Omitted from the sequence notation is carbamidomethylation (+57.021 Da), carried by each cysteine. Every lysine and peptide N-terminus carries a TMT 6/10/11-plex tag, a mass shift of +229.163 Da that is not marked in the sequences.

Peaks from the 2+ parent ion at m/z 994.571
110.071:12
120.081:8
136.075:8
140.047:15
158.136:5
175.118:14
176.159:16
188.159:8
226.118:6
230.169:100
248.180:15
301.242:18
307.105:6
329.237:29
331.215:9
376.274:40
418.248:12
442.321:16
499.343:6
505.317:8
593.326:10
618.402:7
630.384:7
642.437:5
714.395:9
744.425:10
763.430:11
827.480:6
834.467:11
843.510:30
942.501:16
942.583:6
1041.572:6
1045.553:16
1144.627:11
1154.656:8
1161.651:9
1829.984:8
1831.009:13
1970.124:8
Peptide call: TSPQAIDVLAGIGCK
Estimated confidence: 0.99
Not ruled out: none
Molecular formula: C81[13C]8H152N20[15N]2O26S; Monoisotopic mass: 1987.1178 Da; Backbone bonds with an ion: 10 of 14; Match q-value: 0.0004; Taxon: Nematostella vectensis; Order taken from the database: P3-A5, G11-I12, G13-C14
Peak identities: 230.169 tag ion; 331.215 b1+; 376.274 y1+; 418.248 b2+; 593.326 y3+; 714.395 b5+; 763.430 y5+; 827.480 b6+; 834.467 y6+; 942.501 b7+; 1041.572 b8+; 1144.627 y9-NH3+; 1154.656 b9+; 1161.651 y9+

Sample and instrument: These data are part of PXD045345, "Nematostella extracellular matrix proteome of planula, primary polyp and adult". Sample source (organism): Nematostella vectensis. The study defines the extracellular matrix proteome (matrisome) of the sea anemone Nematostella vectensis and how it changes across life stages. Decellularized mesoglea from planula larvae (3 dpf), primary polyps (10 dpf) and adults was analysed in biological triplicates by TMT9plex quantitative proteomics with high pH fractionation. Recorded for this sample: material: decellularized mesoglea (extracellular matrix). The protein sample was treated with trypsin for digestion. Instrument: Q Exactive.